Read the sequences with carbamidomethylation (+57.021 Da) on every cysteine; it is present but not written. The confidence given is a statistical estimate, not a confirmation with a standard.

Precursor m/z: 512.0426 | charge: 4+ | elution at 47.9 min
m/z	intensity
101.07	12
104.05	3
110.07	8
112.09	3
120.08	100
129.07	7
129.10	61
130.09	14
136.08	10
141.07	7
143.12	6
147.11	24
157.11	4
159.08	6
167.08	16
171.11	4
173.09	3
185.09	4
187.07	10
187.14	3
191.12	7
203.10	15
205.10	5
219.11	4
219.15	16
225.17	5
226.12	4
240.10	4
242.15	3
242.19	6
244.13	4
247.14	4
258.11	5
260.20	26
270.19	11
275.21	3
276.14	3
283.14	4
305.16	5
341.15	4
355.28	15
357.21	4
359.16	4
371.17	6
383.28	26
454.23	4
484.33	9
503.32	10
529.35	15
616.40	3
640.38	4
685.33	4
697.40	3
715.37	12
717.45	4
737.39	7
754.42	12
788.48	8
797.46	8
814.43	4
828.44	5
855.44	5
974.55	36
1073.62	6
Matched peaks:
* 101.07 = imm. Q
* 112.09 = imm. R-NH3
* 120.08 = imm. F
* 129.07 = internal GA
* 129.10 = y1-H2O
* 130.09 = y1-NH3
* 147.11 = y1
* 159.08 = internal GE-CO
* 173.09 = internal AT
* 187.07 = internal GE
* 191.12 = internal AF-CO
* 219.11 = internal AF
* 219.15 = internal FV-CO
* 240.10 = internal EQ-H2O
* 244.13 = internal KD
* 247.14 = internal FV
* 258.11 = internal EQ
* 260.20 = y2
* 270.19 = b2
* 276.14 = internal GAF
* 355.28 = a3
* 357.21 = y3-H2O
* 359.16 = internal GEAT
* 383.28 = b3
* 503.32 = y4
* 616.40 = y5
* 640.38 = b5
* 697.40 = b6
* 717.45 = y6
* 737.39 = b7-NH3
* 754.42 = b7
* 788.48 = y7
* 974.55 = y9
* 1073.62 = y10
Ranked matches:
1. RLIEQGGAFVGEATIKDIK [0.99]
PTMs: none
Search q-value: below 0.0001
Protein: Tyrosine--tRNA ligase (tyrS, A0A0B7H1I0)
Position in protein: 359-377
Observed mass: 2044.141 Da

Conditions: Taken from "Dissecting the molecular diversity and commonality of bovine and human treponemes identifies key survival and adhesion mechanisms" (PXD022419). The protease here was trypsin. Instrument for these spectra: Q Exactive.